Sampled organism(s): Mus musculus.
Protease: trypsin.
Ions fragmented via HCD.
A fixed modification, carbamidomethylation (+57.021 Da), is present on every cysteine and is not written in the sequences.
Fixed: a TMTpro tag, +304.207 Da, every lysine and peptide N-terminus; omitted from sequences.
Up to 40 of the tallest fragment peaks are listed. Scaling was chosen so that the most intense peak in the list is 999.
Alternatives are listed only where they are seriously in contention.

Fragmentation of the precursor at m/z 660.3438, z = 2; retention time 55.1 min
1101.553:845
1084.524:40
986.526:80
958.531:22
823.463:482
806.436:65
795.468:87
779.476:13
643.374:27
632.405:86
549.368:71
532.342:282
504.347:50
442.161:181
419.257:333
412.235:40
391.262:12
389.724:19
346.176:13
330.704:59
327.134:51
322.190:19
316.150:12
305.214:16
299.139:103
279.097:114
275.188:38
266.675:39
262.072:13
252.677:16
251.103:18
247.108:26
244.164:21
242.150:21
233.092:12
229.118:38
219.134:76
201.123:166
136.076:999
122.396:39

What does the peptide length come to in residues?
8 residues in total.

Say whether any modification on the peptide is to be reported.
No reportable modification.

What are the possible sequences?
1. NLQYYDIS: firm, 98%

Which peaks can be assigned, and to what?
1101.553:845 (b6)
1084.524:40 (b6-NH3)
986.526:80 (b5)
958.531:22 (a5)
823.463:482 (b4)
806.436:65 (b4-NH3)
795.468:87 (a4)
779.476:13 (?)
643.374:27 (b3-NH3)
632.405:86 (a3)
549.368:71 (?)
532.342:282 (b2)
504.347:50 (a2)
442.161:181 (internal YYD)
419.257:333 (b1)
412.235:40 (?)
391.262:12 (a1)
389.724:19 (?)
346.176:13 (?)
330.704:59 (?)
327.134:51 (internal YY)
322.190:19 (?)
316.150:12 (y3-H2O)
305.214:16 (cleaved tag)
299.139:103 (internal YY-CO)
279.097:114 (internal YD)
275.188:38 (?)
266.675:39 (?)
262.072:13 (?)
252.677:16 (?)
251.103:18 (internal YD-CO)
247.108:26 (?)
244.164:21 (?)
242.150:21 (internal LQ)
233.092:12 (?)
229.118:38 (internal DI)
219.134:76 (y2)
201.123:166 (y2-H2O)
136.076:999 (immonium Y)
122.396:39 (?)

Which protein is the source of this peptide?
GTP-binding nuclear protein Ran, testis-specific isoform (Rasl2-9, Q61820), residues 143 to 150; the same sequence is also encoded elsewhere (other genes: 2).

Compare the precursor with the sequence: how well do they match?
The theoretical value, m/z 660.3438, yields a relative error of +0.1 ppm.

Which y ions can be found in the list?
y2.